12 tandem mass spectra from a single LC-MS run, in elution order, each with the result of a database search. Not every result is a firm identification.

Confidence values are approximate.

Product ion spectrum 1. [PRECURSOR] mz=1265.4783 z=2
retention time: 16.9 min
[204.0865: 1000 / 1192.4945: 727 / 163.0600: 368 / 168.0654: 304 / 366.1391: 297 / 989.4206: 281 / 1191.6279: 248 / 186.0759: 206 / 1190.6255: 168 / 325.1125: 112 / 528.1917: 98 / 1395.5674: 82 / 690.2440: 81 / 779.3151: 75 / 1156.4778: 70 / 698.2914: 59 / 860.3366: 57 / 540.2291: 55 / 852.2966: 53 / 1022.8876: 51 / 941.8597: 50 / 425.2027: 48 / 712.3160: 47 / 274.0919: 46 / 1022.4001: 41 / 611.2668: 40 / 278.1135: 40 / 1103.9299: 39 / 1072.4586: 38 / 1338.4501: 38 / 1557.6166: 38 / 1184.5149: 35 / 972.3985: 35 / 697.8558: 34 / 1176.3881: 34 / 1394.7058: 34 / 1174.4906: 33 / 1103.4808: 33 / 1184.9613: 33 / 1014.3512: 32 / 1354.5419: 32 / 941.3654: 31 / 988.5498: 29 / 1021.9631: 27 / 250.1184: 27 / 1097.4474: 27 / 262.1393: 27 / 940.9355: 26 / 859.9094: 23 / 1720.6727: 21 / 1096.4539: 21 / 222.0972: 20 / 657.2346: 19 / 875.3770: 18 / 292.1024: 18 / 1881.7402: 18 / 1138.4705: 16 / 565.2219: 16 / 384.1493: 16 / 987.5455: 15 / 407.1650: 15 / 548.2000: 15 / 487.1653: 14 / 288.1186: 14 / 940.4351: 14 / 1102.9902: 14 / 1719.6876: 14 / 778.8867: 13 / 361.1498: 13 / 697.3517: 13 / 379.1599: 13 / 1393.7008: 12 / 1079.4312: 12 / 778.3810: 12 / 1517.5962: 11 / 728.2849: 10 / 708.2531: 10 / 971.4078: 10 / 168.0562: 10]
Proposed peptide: NYTADYDK plus an N-glycan near 1541 Da; its composition is open [0.90]
What each peak is: 168.0654 = HexNAc-2H2O oxonium; 186.0759 = HexNAc-H2O oxonium; 204.0865 = HexNAc oxonium; 250.1184 = a2; 262.1393 = y2; 278.1135 = b2; 288.1186 = internal TAD; 361.1498 = b3-H2O; 366.1391 = HexHexNAc oxonium; 379.1599 = b3; 425.2027 = y3; 528.1917 = Hex2HexNAc oxonium; 540.2291 = y4; 548.2000 = b5-NH3; 565.2219 = b5; 611.2668 = y5; 698.2914 = Y2++; 712.3160 = y6; 728.2849 = b6; 779.3151 = Y3++; 875.3770 = y7; 941.3654 = Y5++; 941.8597 = Y5++ isotope; 989.4206 = Y0; 1192.4945 = Y1; 1395.5674 = Y2; 1557.6166 = Y3; 1719.6876 = Y4; 1881.7402 = Y5

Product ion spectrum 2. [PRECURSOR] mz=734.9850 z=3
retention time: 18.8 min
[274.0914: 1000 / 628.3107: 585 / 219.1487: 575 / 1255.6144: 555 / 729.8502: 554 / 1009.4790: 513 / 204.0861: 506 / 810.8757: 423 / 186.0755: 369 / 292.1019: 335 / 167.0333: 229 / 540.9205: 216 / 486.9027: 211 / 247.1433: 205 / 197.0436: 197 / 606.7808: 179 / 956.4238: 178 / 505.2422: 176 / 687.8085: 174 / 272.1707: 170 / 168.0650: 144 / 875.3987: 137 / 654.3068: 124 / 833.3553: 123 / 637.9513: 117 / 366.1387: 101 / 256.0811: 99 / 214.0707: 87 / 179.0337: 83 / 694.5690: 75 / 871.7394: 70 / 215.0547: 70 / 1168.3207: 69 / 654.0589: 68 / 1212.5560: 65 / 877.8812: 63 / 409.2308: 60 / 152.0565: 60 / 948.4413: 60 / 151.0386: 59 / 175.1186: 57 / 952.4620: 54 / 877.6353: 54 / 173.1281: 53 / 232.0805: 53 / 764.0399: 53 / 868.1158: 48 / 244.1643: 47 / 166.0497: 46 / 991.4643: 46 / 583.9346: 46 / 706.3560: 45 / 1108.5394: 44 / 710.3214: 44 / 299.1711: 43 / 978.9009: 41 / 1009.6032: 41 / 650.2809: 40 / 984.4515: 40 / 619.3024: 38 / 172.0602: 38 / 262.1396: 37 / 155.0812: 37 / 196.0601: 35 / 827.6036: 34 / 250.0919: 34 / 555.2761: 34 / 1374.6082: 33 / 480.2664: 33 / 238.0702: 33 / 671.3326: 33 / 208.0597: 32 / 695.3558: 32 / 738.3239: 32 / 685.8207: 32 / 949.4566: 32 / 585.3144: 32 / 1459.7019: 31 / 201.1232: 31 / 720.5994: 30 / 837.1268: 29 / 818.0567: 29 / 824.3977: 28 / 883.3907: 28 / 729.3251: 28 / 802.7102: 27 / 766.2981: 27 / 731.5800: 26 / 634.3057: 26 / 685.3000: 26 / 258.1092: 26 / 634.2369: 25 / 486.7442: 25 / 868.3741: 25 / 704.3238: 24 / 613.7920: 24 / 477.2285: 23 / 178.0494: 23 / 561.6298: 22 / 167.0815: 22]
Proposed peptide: FVGGAENT(+947.32)AHPR [0.90]
Explained intensity: 57%
What each peak is: 168.0650 = HexNAc-2H2O oxonium; 175.1186 = y1; 186.0755 = HexNAc-H2O oxonium; 204.0861 = HexNAc oxonium; 219.1487 = a2; 247.1433 = b2; 258.1092 = internal GAE; 272.1707 = y2; 274.0914 = NeuAc-H2O oxonium; 292.1019 = NeuAc oxonium; 366.1387 = HexHexNAc oxonium; 409.2308 = y3; 480.2664 = y4; 486.9027 = Y1+++; 505.2422 = y10++; 628.3107 = Y0++; 695.3558 = y6; 729.8502 = Y1++; 824.3977 = y7; 952.4620 = y9; 984.4515 = b10; 991.4643 = y10-H2O; 1009.4790 = y10; 1108.5394 = y11; 1255.6144 = Y0

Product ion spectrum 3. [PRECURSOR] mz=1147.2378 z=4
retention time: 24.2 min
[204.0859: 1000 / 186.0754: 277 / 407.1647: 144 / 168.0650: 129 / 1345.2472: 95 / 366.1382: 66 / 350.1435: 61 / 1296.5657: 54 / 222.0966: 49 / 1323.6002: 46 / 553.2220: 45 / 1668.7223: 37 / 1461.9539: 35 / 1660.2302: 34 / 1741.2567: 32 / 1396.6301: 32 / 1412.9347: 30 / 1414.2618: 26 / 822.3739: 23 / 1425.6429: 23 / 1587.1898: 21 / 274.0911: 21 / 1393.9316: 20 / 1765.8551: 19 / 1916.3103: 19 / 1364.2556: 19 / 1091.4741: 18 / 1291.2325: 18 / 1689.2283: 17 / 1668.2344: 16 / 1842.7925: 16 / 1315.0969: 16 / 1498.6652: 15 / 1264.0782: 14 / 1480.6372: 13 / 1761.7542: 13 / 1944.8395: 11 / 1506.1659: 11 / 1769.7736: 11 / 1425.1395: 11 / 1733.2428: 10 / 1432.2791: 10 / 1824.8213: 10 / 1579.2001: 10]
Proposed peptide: none found

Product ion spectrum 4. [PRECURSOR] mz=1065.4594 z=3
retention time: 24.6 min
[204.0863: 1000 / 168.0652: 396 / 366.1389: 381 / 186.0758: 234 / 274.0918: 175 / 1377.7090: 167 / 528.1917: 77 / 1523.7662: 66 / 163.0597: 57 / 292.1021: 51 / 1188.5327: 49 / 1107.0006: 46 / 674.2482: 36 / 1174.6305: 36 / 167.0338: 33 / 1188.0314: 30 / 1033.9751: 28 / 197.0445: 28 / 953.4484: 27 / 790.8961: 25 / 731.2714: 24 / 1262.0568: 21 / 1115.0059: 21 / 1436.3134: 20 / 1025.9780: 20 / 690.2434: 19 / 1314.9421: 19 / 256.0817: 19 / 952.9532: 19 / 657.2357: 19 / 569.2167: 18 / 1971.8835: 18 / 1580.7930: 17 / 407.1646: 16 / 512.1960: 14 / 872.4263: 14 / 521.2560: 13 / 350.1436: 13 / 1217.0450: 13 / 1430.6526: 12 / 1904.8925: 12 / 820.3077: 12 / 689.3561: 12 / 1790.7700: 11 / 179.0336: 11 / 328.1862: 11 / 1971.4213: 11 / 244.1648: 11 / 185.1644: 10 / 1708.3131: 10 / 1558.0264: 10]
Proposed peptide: IVDVN(+2018.71)LTSEGK via the M+1 peak [0.90]
Explained intensity: 82%
What each peak is: 168.0652 = HexNAc-2H2O oxonium; 185.1644 = a2; 186.0758 = HexNAc-H2O oxonium; 204.0863 = HexNAc oxonium; 274.0918 = NeuAc-H2O oxonium; 292.1021 = NeuAc oxonium; 328.1862 = b3; 366.1389 = HexHexNAc oxonium; 512.1960 = HexHexNAcFuc oxonium; 521.2560 = y5; 528.1917 = Hex2HexNAc oxonium; 657.2357 = HexHexNAcNeuAc oxonium; 689.3561 = Y1++; 790.8961 = Y2++; 952.9532 = Y4++; 953.4484 = Y4++ isotope; 1033.9751 = Y5++; 1174.6305 = Y0; 1377.7090 = Y1; 1523.7662 = Y1+Fuc; 1580.7930 = Y2; 1904.8925 = Y4

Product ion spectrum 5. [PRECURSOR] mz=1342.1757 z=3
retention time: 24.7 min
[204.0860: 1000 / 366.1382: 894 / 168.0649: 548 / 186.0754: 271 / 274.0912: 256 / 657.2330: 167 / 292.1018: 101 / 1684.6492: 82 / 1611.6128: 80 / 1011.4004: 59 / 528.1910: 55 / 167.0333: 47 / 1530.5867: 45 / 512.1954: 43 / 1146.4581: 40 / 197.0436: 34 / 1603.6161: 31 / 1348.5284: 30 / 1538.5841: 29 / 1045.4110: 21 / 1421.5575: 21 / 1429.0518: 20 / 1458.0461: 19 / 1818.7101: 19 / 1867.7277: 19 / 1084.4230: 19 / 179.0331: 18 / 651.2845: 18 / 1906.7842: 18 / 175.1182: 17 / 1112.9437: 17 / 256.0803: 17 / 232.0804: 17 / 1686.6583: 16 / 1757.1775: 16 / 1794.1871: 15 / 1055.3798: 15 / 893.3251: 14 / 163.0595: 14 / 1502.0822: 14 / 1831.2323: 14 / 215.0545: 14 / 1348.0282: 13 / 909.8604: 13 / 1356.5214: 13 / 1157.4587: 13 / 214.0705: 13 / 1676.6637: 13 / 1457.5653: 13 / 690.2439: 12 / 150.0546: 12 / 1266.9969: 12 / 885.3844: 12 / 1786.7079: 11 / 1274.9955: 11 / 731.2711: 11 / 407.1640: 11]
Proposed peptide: DPC(+57.02)SNVTC(+57.02)SFGSTC(+57.02)AR with an N-glycan of about 2206 Da, composition not settled [0.90]
What each peak is: 168.0649 = HexNAc-2H2O oxonium; 175.1182 = y1; 186.0754 = HexNAc-H2O oxonium; 204.0860 = HexNAc oxonium; 274.0912 = NeuAc-H2O oxonium; 292.1018 = NeuAc oxonium; 366.1382 = HexHexNAc oxonium; 512.1954 = HexHexNAcFuc oxonium; 528.1910 = Hex2HexNAc oxonium; 651.2845 = y6; 657.2330 = HexHexNAcNeuAc oxonium; 885.3844 = y8; 909.8604 = Y0++; 1011.4004 = Y1++; 1045.4110 = y9; 1084.4230 = Y1+Fuc++; 1112.9437 = Y2++; 1146.4581 = y10; 1274.9955 = Y4++; 1686.6583 = y15-NH3; 1818.7101 = Y0

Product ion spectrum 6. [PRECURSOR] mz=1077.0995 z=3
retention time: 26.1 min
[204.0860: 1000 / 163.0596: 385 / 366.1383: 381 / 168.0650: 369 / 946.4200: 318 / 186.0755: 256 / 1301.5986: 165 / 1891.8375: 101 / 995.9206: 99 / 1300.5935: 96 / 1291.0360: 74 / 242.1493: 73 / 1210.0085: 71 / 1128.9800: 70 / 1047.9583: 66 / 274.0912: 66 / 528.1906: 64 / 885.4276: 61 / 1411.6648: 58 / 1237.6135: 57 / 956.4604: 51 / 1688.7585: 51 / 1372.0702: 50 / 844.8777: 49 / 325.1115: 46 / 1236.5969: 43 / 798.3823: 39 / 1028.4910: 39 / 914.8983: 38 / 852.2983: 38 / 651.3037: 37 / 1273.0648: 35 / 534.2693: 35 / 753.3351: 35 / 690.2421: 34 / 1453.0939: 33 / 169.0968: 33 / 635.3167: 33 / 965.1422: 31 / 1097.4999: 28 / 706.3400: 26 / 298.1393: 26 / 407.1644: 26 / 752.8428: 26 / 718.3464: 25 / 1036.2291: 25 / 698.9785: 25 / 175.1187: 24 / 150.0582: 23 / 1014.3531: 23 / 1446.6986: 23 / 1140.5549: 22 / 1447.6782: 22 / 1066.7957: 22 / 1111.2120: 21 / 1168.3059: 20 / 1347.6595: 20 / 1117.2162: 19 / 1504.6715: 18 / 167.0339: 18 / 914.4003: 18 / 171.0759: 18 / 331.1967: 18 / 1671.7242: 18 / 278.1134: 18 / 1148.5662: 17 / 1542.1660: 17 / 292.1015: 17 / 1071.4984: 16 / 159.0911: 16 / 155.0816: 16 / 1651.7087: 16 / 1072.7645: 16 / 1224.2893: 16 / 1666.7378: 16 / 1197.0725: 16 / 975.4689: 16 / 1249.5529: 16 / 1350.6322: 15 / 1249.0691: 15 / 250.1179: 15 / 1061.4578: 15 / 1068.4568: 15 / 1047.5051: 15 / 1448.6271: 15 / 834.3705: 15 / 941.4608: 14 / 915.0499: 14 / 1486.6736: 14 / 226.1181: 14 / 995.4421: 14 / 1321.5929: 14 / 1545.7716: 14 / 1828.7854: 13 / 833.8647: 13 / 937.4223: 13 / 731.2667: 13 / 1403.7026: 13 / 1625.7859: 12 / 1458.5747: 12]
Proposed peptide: LQFDDNGTYTC(+57.02)QVK plus an N-glycan near 1541 Da; its composition is open [0.90]
What each peak is: 168.0650 = HexNAc-2H2O oxonium; 186.0755 = HexNAc-H2O oxonium; 204.0860 = HexNAc oxonium; 242.1493 = b2; 366.1383 = HexHexNAc oxonium; 528.1906 = Hex2HexNAc oxonium; 534.2693 = y4; 635.3167 = y5; 698.9785 = Y2+++; 798.3823 = y6; 844.8777 = Y0++; 946.4200 = Y1++; 1047.9583 = Y2++; 1128.9800 = Y3++; 1210.0085 = Y4++; 1291.0360 = Y5++; 1688.7585 = Y0; 1891.8375 = Y1

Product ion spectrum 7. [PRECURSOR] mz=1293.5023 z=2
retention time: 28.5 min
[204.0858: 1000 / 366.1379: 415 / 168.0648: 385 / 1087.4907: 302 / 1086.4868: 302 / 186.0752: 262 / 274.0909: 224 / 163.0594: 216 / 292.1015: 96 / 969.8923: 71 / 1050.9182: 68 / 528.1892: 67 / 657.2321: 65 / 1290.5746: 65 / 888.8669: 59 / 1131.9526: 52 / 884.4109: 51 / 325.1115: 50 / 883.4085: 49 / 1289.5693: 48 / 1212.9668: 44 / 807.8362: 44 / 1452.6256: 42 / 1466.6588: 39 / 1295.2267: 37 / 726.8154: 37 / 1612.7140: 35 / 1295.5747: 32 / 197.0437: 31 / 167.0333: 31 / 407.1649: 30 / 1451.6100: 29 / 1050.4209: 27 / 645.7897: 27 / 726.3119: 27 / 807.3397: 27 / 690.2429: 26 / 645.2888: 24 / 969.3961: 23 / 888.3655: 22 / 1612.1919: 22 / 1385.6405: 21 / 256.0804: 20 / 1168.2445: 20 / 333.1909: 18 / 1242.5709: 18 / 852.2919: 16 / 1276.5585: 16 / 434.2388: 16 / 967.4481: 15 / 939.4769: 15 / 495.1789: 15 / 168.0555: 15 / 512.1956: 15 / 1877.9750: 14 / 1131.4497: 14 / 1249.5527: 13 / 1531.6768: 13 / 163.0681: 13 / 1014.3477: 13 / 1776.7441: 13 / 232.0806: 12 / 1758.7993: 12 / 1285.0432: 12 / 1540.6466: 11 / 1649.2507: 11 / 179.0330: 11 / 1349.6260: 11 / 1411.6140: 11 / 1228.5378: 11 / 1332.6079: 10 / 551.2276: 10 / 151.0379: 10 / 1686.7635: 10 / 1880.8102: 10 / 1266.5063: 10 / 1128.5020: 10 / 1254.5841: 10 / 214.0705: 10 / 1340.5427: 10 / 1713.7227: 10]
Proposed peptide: GMNFTWK, glycosylated (about 1703 Da of glycan, composition uncertain) [0.90]
What each peak is: 168.0648 = HexNAc-2H2O oxonium; 186.0752 = HexNAc-H2O oxonium; 204.0858 = HexNAc oxonium; 333.1909 = y2; 366.1379 = HexHexNAc oxonium; 434.2388 = y3; 528.1892 = Hex2HexNAc oxonium; 551.2276 = b5; 645.2888 = Y2++; 645.7897 = Y2++ isotope; 726.3119 = Y3++; 726.8154 = Y3++ isotope; 807.3397 = Y4++; 807.8362 = Y4++ isotope; 883.4085 = Y0; 884.4109 = Y0 isotope; 888.3655 = Y5++; 1086.4868 = Y1; 1087.4907 = Y1 isotope; 1289.5693 = Y2; 1290.5746 = Y2 isotope; 1451.6100 = Y3; 1452.6256 = Y3 isotope

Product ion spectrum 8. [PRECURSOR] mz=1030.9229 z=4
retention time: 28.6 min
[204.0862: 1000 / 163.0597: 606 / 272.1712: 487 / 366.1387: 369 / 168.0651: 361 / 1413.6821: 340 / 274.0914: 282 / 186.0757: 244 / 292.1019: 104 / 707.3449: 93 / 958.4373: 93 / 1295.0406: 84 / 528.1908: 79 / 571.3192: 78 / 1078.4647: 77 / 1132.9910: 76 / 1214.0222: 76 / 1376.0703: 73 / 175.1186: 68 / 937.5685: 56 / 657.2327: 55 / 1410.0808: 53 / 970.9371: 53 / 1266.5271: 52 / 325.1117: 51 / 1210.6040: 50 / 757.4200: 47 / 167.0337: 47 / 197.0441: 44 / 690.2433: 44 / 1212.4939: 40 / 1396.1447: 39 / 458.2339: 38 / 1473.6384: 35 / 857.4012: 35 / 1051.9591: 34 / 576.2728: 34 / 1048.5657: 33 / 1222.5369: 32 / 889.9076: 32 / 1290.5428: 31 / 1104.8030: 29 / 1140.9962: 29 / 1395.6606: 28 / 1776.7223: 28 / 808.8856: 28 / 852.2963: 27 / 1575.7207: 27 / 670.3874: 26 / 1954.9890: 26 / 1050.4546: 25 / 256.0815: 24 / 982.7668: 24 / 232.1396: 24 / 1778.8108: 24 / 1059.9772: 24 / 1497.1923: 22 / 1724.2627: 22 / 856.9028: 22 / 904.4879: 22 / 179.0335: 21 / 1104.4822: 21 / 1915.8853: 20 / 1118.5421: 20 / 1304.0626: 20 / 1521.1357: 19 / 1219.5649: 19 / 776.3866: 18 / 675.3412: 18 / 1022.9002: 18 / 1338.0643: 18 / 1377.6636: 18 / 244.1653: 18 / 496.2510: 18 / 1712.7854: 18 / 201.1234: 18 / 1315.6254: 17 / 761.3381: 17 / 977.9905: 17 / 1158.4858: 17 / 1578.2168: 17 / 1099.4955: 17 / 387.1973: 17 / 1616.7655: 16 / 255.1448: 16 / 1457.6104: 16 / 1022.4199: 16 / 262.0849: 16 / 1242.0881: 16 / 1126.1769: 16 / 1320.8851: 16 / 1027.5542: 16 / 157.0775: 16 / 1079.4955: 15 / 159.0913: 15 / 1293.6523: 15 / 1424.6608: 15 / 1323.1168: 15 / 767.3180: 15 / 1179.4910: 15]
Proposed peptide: N(+2407.85)M(+15.99)SFVNDLTVTQDGR [0.90]
Explained intensity: 44%
What each peak is: 168.0651 = HexNAc-2H2O oxonium; 175.1186 = y1; 186.0757 = HexNAc-H2O oxonium; 201.1234 = internal TV; 204.0862 = HexNAc oxonium; 232.1396 = y2; 262.0849 = b2; 274.0914 = NeuAc-H2O oxonium; 292.1019 = NeuAc oxonium; 366.1387 = HexHexNAc oxonium; 528.1908 = Hex2HexNAc oxonium; 576.2728 = y5; 657.2327 = HexHexNAcNeuAc oxonium; 675.3412 = y6; 776.3866 = y7; 856.9028 = Y0++; 857.4012 = Y0++ isotope; 958.4373 = Y1++; 1059.9772 = Y2++; 1118.5421 = y10; 1140.9962 = Y3++; 1712.7854 = Y0

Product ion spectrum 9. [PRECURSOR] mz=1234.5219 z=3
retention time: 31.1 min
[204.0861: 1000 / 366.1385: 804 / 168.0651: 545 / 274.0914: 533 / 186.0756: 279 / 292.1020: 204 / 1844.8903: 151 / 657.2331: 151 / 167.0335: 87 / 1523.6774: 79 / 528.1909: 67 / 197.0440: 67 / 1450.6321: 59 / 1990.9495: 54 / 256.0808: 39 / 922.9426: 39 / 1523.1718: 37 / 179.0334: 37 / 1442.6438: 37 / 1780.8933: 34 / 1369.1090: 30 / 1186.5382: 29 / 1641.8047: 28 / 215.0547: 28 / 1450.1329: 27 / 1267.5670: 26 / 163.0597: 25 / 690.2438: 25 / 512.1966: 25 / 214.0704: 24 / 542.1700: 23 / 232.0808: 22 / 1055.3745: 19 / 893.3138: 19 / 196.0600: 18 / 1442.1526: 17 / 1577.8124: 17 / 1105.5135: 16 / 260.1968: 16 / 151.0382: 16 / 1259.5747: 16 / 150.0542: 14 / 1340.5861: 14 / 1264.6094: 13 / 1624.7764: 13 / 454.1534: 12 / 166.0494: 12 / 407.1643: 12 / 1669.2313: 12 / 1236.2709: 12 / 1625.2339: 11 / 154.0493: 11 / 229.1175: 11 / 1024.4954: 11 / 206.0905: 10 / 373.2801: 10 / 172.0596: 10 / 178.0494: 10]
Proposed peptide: DLSTFSQN(+2059.73)M(+15.99)TQIIK [0.90]
Explained intensity: 81%
What each peak is: 168.0651 = HexNAc-2H2O oxonium; 186.0756 = HexNAc-H2O oxonium; 204.0861 = HexNAc oxonium; 229.1175 = b2; 260.1968 = y2; 274.0914 = NeuAc-H2O oxonium; 292.1020 = NeuAc oxonium; 366.1385 = HexHexNAc oxonium; 373.2801 = y3; 512.1966 = HexHexNAcFuc oxonium; 528.1909 = Hex2HexNAc oxonium; 657.2331 = HexHexNAcNeuAc oxonium; 922.9426 = Y1++; 1024.4954 = Y2++; 1105.5135 = Y3++; 1186.5382 = Y4++; 1267.5670 = Y5++; 1641.8047 = Y0; 1844.8903 = Y1; 1990.9495 = Y1+Fuc

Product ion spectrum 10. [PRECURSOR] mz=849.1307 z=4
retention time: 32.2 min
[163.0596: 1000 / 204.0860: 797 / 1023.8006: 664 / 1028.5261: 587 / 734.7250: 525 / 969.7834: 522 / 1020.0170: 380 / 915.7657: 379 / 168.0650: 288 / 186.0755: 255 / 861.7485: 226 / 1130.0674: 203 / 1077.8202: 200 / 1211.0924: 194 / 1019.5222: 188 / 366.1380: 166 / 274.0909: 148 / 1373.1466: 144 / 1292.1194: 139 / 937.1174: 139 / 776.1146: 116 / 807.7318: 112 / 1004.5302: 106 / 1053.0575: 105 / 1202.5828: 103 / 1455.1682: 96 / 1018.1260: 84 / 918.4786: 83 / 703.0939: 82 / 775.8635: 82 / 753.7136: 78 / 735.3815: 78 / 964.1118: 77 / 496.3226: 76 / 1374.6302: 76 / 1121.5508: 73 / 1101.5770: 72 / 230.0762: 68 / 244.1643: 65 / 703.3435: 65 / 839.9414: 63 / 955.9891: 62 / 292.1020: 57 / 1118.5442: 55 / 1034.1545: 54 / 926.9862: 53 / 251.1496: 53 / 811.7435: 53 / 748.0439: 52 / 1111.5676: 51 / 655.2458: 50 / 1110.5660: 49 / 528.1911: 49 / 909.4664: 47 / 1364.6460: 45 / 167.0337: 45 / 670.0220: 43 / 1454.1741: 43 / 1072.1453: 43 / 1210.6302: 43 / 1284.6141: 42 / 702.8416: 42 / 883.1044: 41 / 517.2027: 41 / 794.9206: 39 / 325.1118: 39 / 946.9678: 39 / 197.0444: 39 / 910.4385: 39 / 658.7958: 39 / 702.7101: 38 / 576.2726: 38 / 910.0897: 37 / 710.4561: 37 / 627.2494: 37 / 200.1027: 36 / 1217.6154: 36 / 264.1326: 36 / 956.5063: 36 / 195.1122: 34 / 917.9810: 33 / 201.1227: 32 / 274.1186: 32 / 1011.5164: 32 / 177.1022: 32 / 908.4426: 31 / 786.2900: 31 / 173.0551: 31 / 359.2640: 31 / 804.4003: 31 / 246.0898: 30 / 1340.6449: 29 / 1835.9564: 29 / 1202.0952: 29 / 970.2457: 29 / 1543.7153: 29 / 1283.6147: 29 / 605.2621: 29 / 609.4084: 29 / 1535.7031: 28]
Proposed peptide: QYQDHMINLTIHLVK, glycosylated (about 1541 Da of glycan, composition uncertain) [0.90]
What each peak is: 168.0650 = HexNAc-2H2O oxonium; 186.0755 = HexNAc-H2O oxonium; 204.0860 = HexNAc oxonium; 264.1326 = a2; 274.1186 = b2-H2O; 359.2640 = y3; 366.1380 = HexHexNAc oxonium; 496.3226 = y4; 517.2027 = b4-H2O; 528.1911 = Hex2HexNAc oxonium; 609.4084 = y5; 655.2458 = b5-NH3; 710.4561 = y6; 753.7136 = Y2+++; 786.2900 = b6-NH3; 804.4003 = b13++; 807.7318 = Y3+++; 861.7485 = Y4+++; 915.7657 = Y5+++; 926.9862 = Y0++; 1028.5261 = Y1++; 1130.0674 = Y2++; 1211.0924 = Y3++; 1292.1194 = Y4++; 1373.1466 = Y5++

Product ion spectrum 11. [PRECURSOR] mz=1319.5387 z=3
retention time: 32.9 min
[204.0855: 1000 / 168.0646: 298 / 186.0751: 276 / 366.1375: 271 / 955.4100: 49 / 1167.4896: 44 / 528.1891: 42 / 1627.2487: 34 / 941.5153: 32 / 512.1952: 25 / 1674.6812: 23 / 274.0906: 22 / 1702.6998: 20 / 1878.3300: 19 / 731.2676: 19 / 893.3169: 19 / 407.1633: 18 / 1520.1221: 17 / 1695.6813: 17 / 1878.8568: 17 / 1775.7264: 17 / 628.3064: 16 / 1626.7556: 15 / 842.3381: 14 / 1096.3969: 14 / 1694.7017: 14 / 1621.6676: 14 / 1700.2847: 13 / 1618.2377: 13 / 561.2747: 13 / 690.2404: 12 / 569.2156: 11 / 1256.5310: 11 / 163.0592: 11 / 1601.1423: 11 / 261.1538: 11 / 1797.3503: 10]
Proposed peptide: no confident match

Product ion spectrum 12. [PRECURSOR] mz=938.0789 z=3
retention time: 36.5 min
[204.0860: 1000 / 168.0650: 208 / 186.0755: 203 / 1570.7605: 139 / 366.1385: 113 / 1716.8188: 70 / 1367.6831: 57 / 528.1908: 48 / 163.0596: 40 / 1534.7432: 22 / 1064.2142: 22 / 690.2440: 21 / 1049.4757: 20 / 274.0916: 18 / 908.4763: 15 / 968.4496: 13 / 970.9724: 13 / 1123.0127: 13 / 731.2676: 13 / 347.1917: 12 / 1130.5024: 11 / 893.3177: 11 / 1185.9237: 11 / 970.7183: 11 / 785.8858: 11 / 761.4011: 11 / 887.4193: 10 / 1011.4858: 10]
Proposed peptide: N(+1444.53)MTLFSDLVAEK [0.90]
Explained intensity: 90%
What each peak is: 168.0650 = HexNAc-2H2O oxonium; 186.0755 = HexNAc-H2O oxonium; 204.0860 = HexNAc oxonium; 347.1917 = y3; 366.1385 = HexHexNAc oxonium; 528.1908 = Hex2HexNAc oxonium; 761.4011 = y7; 785.8858 = Y1++; 887.4193 = Y2++; 908.4763 = y8; 968.4496 = Y3++; 1049.4757 = Y4++; 1130.5024 = Y5++; 1367.6831 = Y0; 1570.7605 = Y1; 1716.8188 = Y1+Fuc

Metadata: The peptides result from digestion with trypsin. Precursors were fragmented using HCD.